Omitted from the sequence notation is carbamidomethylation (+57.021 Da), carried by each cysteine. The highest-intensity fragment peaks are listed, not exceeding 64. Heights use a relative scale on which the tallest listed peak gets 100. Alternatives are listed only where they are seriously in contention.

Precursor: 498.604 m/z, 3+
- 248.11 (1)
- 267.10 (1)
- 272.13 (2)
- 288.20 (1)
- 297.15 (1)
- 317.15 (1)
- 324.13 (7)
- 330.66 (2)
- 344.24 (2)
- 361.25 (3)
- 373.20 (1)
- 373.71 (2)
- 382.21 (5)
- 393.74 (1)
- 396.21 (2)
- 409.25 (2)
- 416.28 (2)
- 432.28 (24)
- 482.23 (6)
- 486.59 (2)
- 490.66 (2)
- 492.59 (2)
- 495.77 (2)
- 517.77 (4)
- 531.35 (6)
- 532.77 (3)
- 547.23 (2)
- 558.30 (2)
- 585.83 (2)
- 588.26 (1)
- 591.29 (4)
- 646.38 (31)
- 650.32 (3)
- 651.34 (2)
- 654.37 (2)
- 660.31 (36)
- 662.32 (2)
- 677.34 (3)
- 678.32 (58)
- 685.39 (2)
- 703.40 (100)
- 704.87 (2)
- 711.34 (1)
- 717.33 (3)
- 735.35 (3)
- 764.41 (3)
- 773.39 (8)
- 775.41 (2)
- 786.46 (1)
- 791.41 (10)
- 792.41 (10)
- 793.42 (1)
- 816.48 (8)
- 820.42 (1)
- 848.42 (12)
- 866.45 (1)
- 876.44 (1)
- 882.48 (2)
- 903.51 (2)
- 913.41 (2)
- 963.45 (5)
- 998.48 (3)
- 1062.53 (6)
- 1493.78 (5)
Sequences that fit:
* TRQEYLKDLAEK: 80%
Measured neutral mass: 1492.790 Da
What each peak is: 330.66 = b5-H2O^2+ | 396.21 = b6^2+ | 492.59 = parent-H2O^3+ | 517.77 = b8^2+ | 650.32 = a5 | 660.31 = b5-H2O | 678.32 = b5 | 685.39 = y6-H2O | 703.40 = y6 | 773.39 = b6-H2O | 791.41 = b6 | 792.41 = b6 iso1 | 816.48 = y7

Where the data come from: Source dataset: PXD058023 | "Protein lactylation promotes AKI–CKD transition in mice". This one is from Mus musculus. Sample details: material: kidney. Proteins were digested with trypsin. The experiment used timsTOF Pro as its mass spectrometer. The peak lists were processed by MaxQuant, which moves fragments of known charge to their 1+ m/z.